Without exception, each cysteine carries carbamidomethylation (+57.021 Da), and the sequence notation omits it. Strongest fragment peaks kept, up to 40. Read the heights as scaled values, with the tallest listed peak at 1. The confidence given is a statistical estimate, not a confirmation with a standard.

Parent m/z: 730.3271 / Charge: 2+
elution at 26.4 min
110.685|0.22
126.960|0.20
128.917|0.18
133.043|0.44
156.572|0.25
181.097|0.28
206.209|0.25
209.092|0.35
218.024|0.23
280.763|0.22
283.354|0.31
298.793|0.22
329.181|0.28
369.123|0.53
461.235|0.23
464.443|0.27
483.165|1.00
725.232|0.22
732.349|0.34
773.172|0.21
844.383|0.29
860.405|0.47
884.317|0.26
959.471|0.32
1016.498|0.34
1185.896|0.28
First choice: EPCGGVQEAANEAK, probability 90%
PTMs: only the fixed ones
Molecular formula: C58H94N18O24S
Theoretical neutral mass: 1458.6409 Da
Precursor mass error: -0.9 ppm
Intensity explained: 52%
Protein: VWFA domain-containing protein (col6a1, A0A8P4GLQ6)
Location: 163-176
Precursor neutral mass: 1458.640 Da
Residues the ladder does not order: E1-G4, E8-A10, N11-K14
Assigned peaks: 461.235 y4, 732.349 y7, 860.405 y8, 959.471 y9, 1016.498 y10, 329.181 y3-18, 209.092 b2-18, 369.123 b3-18, 483.165 b5-18, 133.043 immonium C(cam)

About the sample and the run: The sample originates from Dicentrarchus labrax. Sample conditions: material: liver; time: 85 days of feeding. Protein digestion was performed with trypsin. The data come from Q Exactive.